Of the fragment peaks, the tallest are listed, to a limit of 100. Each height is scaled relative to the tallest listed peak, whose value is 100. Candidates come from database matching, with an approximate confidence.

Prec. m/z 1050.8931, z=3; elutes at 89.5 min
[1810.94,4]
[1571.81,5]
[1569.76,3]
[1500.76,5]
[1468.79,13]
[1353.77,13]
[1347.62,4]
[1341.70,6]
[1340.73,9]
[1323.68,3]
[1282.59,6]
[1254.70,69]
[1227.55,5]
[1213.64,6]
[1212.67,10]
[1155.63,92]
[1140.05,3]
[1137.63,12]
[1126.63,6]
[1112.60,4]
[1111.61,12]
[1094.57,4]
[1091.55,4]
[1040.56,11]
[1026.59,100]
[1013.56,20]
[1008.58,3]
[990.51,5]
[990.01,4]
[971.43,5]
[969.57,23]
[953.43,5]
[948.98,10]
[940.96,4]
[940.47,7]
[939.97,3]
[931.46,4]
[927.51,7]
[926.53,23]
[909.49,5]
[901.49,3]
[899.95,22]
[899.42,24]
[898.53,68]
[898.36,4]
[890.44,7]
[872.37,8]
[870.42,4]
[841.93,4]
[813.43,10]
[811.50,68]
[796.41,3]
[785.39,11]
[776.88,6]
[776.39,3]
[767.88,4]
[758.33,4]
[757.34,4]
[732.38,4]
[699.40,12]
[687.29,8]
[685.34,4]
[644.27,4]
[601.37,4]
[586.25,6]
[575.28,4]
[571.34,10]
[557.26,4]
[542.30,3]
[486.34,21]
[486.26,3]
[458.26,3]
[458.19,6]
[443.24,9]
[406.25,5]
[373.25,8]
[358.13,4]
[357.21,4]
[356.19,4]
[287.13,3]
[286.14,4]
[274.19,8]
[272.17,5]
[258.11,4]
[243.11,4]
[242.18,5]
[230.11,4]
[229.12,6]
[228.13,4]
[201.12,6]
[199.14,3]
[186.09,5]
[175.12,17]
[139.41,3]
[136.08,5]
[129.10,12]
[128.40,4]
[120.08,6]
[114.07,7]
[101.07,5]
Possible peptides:
1. LKDTIQNINATQGGDLDVVEGASPLDLVVR, 99%
Molecular formula: C135H228N38O48; Matched intensity: 73%; Bonds covered: 25 of 29; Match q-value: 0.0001; Taxon: Marchantia polymorpha; Precursor neutral mass: 3149.657 Da
Annotated peaks: 101.07 is immonium Q, 175.12 is y1, 186.09 is NA internal, 199.14 is VV internal, 201.12 is DL-CO internal, 228.13 is NI internal, 229.12 is DL internal, 230.11 is TQ internal, 242.18 is b2, 243.11 is QN internal, 258.11 is EGA internal, 274.19 is y2, 286.14 is GDL internal, 287.13 is NAT internal, 356.19 is IQN internal, 357.21 is b3, 358.13 is QGGD internal, 373.25 is y3, 406.25 is y7++, 458.26 is b4, 486.34 is y4, 571.34 is b5, 601.37 is y5, 699.40 is b6, 776.39 is b15-H2O++, 776.88 is b15-NH3++, 785.39 is b15++, 811.50 is y7, 813.43 is b7, 841.93 is b16++, 890.44 is b17-H2O++, 898.53 is y8, 909.49 is b8-NH3, 926.53 is b8, 939.97 is b18-H2O++, 940.47 is b18-NH3++, 948.98 is b18++, 969.57 is y9, 990.01 is b19-NH3++, 990.51 is b19-NH3++ isotope, 1008.58 is y10-H2O, 1026.59 is y10, 1040.56 is b9, 1091.55 is b21++, 1094.57 is b10-NH3, 1111.61 is b10, 1137.63 is y11-H2O, 1155.63 is y11, 1212.67 is b11, 1254.70 is y12, 1323.68 is b12-NH3, 1353.77 is y13, 1468.79 is y14, 1569.76 is b15, 1810.94 is y18

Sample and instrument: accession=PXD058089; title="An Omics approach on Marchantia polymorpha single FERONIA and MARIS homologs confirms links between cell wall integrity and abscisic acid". The sample was sourced from Marchantia polymorpha. The sample: run type: fraction series; material: thallus with rhizoids; pooled conditions: Tak-1, Tak-2, Mpfer-1, Mpmri-1; extract: strong cation exchange fractionation; fraction: SCX fraction 7. Proteins were subjected to digestion with trypsin. Note that the data were acquired on Q Exactive Plus with HCD fragmentation.